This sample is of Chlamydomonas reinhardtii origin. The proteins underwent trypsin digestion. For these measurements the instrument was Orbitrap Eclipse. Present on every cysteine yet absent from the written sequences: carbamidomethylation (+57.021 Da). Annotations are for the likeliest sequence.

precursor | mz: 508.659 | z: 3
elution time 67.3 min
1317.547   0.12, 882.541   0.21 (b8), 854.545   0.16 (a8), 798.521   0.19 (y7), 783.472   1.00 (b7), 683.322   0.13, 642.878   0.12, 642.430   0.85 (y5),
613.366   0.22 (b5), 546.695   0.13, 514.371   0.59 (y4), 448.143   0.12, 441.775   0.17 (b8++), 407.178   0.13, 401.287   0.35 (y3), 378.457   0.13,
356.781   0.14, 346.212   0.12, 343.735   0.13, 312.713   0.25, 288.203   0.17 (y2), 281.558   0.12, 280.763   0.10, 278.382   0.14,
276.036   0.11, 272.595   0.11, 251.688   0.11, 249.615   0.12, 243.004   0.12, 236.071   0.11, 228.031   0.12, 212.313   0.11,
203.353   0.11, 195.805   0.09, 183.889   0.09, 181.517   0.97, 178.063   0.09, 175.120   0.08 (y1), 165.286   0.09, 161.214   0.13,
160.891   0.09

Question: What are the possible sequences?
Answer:
- LRLETLGVQLLLR	very strong, 99%

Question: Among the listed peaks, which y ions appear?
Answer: y1, y2, y3, y4, y5 and y7.